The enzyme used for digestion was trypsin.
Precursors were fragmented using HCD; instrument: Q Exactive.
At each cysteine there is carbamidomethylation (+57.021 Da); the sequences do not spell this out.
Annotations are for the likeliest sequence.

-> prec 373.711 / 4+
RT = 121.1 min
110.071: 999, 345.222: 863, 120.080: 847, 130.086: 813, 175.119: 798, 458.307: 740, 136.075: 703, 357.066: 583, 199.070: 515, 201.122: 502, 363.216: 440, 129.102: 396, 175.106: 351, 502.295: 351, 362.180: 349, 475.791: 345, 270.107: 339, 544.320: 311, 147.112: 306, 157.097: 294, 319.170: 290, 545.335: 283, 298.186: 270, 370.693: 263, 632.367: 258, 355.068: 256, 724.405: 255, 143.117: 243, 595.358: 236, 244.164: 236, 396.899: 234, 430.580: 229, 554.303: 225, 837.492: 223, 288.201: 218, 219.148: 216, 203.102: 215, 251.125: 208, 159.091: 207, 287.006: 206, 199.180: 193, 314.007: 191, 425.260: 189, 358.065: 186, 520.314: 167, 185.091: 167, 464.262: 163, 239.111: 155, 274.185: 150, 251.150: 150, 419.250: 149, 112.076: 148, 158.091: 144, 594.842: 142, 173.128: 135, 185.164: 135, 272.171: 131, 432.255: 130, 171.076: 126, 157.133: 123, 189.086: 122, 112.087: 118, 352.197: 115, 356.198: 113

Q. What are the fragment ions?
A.
m/z 175.119: y1
m/z 274.185: y2
m/z 345.222: y3
m/z 458.307: y4
m/z 595.358: y5
m/z 298.186: y5++
m/z 724.405: y6
m/z 837.492: y7
m/z 419.250: y7++
m/z 475.791: y8++
m/z 544.320: y9++
m/z 363.216: y9+++
m/z 594.842: y10++
m/z 396.899: y10+++
m/z 430.580: y11+++
m/z 464.262: y12+++
m/z 203.102: b2
m/z 158.091: y1-NH3
m/z 185.091: b2-H2O
m/z 319.170: b6-H2O++
m/z 175.106: a2
m/z 239.111: internal TH
m/z 251.150: internal HL
m/z 352.197: internal THL
m/z 110.071: immonium H
m/z 112.087: immonium R-NH3

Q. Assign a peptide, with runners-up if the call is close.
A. TTTTHLIEHLAVR
ID confidence: 99%

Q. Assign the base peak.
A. Peak m/z 110.071 -> immonium H: the immonium ion of histidine.